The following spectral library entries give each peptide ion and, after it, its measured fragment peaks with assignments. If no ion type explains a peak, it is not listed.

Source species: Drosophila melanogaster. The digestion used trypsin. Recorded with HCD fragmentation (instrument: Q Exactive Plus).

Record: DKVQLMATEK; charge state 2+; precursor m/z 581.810
84.05: 50 imm E-H2O, 84.08: 282 imm K-NH3, 86.10: 104 imm L/I, 88.04: 54 a1, 101.07: 45 imm Q
129.10: 999 y1-H2O, 130.09: 138 y1-NH3, 147.11: 320 y1, 226.12: 562 b2-H2O, 227.10: 77 b2-NH3
228.13: 52 int. VQ, 244.13: 469 b2, 276.16: 68 y2, 315.20: 59 a3, 325.19: 170 b3-H2O
343.20: 274 b3, 377.20: 95 y3, 448.24: 143 y4, 471.26: 59 b4, 524.30: 222 y9++
572.81: 226 precursor-H2O++, 579.28: 213 y5, 584.34: 52 b5, 692.37: 277 y6, 802.41: 68 y7-H2O
803.40: 142 y7-NH3, 820.42: 519 y7, 919.49: 627 y8
Confidence: near certain